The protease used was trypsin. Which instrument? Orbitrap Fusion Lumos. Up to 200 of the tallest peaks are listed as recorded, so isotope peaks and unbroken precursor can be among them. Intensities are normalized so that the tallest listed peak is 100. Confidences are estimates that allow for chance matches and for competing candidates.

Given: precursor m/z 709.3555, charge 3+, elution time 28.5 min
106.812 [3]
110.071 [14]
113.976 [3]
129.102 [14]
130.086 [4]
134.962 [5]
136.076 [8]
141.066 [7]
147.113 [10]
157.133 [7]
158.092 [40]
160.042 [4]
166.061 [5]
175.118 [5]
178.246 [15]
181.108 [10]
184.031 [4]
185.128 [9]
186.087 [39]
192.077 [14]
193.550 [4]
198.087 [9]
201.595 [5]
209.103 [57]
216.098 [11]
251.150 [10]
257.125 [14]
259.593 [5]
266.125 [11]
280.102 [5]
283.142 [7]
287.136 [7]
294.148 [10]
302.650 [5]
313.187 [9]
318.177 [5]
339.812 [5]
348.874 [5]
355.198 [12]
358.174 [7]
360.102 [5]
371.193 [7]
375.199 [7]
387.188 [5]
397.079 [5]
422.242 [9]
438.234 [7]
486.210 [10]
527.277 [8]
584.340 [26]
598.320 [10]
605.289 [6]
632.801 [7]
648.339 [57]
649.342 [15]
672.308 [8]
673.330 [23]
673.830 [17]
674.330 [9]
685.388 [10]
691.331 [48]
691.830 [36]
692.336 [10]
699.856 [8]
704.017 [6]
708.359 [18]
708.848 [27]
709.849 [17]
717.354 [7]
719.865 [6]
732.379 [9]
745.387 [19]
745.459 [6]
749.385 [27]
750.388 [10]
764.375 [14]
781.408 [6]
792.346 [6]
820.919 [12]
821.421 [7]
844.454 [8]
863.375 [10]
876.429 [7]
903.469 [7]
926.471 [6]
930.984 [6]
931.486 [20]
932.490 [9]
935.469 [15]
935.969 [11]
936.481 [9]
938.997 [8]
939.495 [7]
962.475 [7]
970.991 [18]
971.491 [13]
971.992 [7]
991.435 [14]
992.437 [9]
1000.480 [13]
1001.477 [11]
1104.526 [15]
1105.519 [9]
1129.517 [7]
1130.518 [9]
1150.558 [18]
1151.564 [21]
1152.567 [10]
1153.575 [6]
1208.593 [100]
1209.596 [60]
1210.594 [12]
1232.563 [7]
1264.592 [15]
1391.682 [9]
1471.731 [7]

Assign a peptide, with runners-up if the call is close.
NAATQIHLDADNLTPEKM[Oxidation]K (secure)

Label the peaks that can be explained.
y1 at 147.113; y2 at 294.148; y3 at 422.242; y5 at 648.339; y6 at 749.385; y6^2 at 375.199; y13^2 at 764.375; y14^2 at 820.919; y16^2 at 935.469; y17^2 at 970.991; b2 at 186.087; b3 at 257.125; b4 at 358.174; b11 at 1150.558; b12 at 1264.592; b12^2 at 632.801; y1-H2O at 129.102; y1-NH3 at 130.086; y5-CH4SO at 584.340; y6-CH4SO at 685.388; y7-H2O at 844.454; y13-CH4SO^2 at 732.379; y15-NH3^2 at 876.429; y16-CH4SO^2 at 903.469; y16-H2O^2 at 926.471; y17-CH4SO^2 at 938.997; y17-NH3^2 at 962.475; a2 at 158.092; int PEK at 355.198; H immonium at 110.071; y5 13C at 649.342; y6 13C at 750.388; y14^2 13C at 821.421; y16^2 13C at 935.969; y17-CH4SO^2 13C at 939.495; y17^2 13C at 971.491; y17^2 13C2 at 971.992; b11 13C at 1151.564; b11 13C2 at 1152.567; b11 13C3 at 1153.575

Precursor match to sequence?
Compared with the calculated m/z (709.3564), the error amounts to -1.3 ppm.

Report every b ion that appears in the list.
b2, b3, b4, b11 and b12.

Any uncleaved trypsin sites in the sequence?
Missed cleavages: 1; C-terminal to K17.

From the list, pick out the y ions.
y1, y2, y3, y5, y6, y13, y14, y16 and y17.